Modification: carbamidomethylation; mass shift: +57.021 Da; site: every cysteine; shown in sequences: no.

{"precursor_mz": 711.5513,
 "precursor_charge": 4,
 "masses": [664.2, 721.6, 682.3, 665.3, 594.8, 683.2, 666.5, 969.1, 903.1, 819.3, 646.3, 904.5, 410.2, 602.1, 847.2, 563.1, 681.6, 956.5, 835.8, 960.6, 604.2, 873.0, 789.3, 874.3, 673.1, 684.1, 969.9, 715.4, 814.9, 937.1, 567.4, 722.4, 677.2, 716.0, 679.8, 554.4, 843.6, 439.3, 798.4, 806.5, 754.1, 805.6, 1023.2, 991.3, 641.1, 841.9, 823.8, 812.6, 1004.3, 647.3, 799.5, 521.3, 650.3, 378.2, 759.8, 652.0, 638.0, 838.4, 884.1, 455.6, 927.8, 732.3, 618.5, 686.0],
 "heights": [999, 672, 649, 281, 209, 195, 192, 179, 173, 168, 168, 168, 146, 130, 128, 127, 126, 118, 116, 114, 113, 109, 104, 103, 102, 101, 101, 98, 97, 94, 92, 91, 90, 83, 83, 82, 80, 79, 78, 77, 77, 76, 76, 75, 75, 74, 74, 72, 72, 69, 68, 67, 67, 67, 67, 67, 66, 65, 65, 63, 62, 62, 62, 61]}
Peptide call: HSDVKDPKEDEELDEEEHDSAM[Oxidation]DK - 98%
PTMs: oxidation on M22
Formula: C114H175N31O52S
Intensity explained: 39%
Bond coverage: 6 of 23
Organism: Saccharomyces cerevisiae
Fragment ions: 410.2 y7^2+, 439.3 b4, 567.4 b5 or y5, 664.2 b6-H2O or y6-H2O, 682.3 y6 or b6, 721.6 y18^3+ or b18^3+, 819.3 y7, 847.2 y14^2+, 884.1 b15^2+, 904.5 y15^2+, 969.1 y16^2+

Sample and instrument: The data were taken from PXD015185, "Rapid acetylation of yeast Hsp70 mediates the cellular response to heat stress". Sample: Saccharomyces cerevisiae. The digestion used trypsin. Fragment m/z values are accurate only to about 0.5.